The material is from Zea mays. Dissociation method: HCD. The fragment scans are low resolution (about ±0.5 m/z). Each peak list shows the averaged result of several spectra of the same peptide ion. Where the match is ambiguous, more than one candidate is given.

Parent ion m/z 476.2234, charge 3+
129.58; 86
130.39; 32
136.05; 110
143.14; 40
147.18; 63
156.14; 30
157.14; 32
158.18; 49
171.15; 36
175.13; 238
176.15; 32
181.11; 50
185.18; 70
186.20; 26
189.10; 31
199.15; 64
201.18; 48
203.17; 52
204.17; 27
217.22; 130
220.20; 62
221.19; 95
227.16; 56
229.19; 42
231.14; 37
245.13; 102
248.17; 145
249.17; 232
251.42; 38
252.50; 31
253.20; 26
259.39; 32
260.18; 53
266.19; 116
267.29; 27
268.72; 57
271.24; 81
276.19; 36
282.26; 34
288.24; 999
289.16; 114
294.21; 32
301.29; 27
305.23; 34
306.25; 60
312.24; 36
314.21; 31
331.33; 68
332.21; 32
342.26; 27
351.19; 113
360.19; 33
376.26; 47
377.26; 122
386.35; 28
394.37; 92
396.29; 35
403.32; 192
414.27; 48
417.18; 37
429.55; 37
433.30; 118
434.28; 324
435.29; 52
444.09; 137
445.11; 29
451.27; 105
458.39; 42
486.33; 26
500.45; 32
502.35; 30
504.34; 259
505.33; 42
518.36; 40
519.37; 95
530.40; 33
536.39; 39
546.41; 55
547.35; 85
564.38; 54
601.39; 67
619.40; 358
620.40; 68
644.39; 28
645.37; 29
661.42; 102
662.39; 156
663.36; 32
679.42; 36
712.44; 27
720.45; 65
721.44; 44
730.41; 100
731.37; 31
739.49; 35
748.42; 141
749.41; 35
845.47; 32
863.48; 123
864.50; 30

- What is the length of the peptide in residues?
  Residue count: 12.

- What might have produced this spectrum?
  QHQGLDEDTDLR (99%)

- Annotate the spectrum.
  175.13 [y1] | 248.17 [b2-H2O] | 249.17 [b2-NH3] | 266.19 [b2] | 271.24 [y2-NH3] | 288.24 [y2] | 376.26 [b3-H2O] | 377.26 [b3-NH3] | 394.37 [b3] | 403.32 [y3] | 433.30 [b4-H2O] | 451.27 [b4] | 486.33 [y4-H2O] | 504.34 [y4] | 505.33 [y4 M+1] | 547.35 [b5-NH3] | 564.38 [b5] | 601.39 [y5-H2O] | 619.40 [y5] | 620.40 [y5 M+1] | 661.42 [b6-H2O] | 662.39 [b6-NH3] | 663.36 [b6-NH3 M+1] | 679.42 [b6] | 730.41 [y6-H2O] | 748.42 [y6] | 749.41 [y6 M+1] | 863.48 [y7] | 864.50 [y7 M+1]

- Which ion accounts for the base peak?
  The peak at m/z 288.24 belongs to y2, i.e. the last 2 residues (LR), charge 1+.

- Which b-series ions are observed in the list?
  b2, b3, b4, b5 and b6.

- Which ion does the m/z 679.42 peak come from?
  m/z: 679.42 | Ion: b6 | Description: the first 6 residues (QHQGLD), charge 1+